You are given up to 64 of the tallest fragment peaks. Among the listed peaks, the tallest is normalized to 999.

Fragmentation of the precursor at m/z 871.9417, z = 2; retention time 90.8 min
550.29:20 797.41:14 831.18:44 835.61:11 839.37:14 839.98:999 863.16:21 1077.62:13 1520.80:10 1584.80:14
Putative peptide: [TMT6plex]-M[Oxidation]C[Carbamidomethyl]ENQATISSK[TMT6plex]
Confidence in the match: probable
Chemical formula: C65[13C]8H125N17[15N]2O25S2
Calculated monoisotopic mass: 1741.8745 Da
Matched intensity: 5%
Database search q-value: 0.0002
Protein's organism: Rattus norvegicus
Neutral mass: 1741.869 Da
Annotated peaks: p-H2O++ at 863.16, y3+ at 550.29, y8+ at 1077.62

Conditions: Taxon: Rattus norvegicus. Conditions of this sample: strain: Han Wistar (RjHan:WI); time: 12 weeks on diet; diet: CDAA and CSAA animals mixed in one TMT plex. The sample was digested using trypsin. Run on Orbitrap Fusion Lumos, fragmented with CID. The fragment scans are low resolution (about ±0.5 m/z).